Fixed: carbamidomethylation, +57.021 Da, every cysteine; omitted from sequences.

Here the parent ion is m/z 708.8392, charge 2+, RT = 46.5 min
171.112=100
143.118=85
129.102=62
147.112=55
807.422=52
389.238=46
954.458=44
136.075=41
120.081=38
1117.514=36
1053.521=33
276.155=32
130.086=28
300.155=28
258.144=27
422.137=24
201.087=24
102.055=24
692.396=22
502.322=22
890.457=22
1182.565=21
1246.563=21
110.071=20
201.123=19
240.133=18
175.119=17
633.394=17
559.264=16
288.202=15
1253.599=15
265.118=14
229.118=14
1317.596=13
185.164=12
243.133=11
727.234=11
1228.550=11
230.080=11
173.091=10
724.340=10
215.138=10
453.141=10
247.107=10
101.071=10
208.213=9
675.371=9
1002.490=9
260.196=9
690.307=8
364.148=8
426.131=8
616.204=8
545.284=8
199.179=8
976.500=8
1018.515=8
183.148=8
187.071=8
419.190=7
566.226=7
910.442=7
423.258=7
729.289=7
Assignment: VAEYM(ox)DW(kyn)ILEK
Chance of being right: 0.90
Elemental formula: C64H97N13O21S | Calculated monoisotopic mass: 1415.6643 Da | Error: -0.3 ppm | Explained intensity: 73% | Cleavages seen: 10 of 10 | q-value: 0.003 | Stretches of unproven order: none
Peak identities:
- 102.06: imm E
- 129.10: y1-H2O
- 130.09: y1-NH3
- 136.08: imm Y
- 143.12: a2
- 147.11: y1
- 171.11: b2
- 173.09: AE-CO internal
- 201.09: AE internal
- 215.14: LE-CO internal
- 243.13: LE internal
- 258.14: y2-H2O
- 276.16: y2
- 300.16: b3
- 364.15: AEY internal
- 389.24: y3
- 419.19: DW(kyn)I internal
- 426.13: YM(ox)D internal
- 453.14: M(ox)DW(kyn) internal
- 502.32: y4
- 559.26: y8++
- 566.23: M(ox)DW(kyn)I internal
- 616.20: YM(ox)DW(kyn) internal
- 675.37: y5-NH3
- 692.40: y5
- 807.42: y6
- 890.46: y7-CH4SO
- 954.46: y7
- 1053.52: y8-CH4SO
- 1117.51: y8
- 1182.57: y9-CH4SO
- 1228.55: y9-H2O
- 1246.56: y9
- 1253.60: y10-CH4SO
- 1317.60: y10

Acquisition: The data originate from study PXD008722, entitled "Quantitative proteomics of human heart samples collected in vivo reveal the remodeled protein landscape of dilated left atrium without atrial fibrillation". Taxonomy: Homo sapiens. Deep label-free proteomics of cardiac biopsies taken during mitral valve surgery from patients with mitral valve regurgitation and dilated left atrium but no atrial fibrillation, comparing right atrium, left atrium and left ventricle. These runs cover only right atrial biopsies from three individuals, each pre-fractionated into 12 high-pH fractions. The sample: material: right atrium biopsy; clinical group: mitral valve regurgitation; fraction: 12. Enzymatic digestion was performed using trypsin. How were the spectra acquired? On Q Exactive, using HCD.